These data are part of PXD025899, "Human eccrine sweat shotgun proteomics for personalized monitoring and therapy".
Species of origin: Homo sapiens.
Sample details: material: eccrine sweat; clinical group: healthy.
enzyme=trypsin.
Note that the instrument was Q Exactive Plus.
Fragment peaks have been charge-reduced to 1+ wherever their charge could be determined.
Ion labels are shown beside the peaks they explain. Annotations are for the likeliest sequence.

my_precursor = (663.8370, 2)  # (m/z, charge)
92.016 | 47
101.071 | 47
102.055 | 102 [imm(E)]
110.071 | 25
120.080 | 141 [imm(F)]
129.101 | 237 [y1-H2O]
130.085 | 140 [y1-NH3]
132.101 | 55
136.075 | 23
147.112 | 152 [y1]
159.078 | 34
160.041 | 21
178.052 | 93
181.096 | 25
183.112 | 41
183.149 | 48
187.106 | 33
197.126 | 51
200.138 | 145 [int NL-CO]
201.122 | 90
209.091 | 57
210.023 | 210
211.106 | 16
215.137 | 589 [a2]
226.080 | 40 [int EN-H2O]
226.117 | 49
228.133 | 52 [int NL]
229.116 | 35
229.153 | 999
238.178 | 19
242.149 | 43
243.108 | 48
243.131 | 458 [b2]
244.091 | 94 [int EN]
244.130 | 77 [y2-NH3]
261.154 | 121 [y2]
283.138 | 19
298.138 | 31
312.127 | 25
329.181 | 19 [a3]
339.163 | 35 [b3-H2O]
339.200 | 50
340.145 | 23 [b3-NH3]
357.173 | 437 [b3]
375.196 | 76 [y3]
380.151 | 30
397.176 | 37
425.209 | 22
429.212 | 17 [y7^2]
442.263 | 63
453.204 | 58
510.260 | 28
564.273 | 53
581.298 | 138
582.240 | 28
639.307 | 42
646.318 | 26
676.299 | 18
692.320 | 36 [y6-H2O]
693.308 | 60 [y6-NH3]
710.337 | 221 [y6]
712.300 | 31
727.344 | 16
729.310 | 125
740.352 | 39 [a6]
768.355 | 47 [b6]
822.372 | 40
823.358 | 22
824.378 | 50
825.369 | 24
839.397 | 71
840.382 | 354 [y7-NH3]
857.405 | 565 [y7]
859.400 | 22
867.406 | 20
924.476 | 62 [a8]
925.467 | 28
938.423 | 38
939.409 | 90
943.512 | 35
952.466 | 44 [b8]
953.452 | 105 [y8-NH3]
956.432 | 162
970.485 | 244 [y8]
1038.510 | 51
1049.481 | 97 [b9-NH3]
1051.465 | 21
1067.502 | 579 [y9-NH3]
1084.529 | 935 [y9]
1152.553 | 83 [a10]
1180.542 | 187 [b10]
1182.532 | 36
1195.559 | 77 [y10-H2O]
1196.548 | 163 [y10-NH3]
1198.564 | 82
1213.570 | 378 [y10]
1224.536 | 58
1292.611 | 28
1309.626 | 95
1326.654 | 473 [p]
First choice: LENLFEALNNK plus a sodium ion in place of a proton (+21.982 Da), site not determined [0.90]
Neutral mass: 1325.659 Da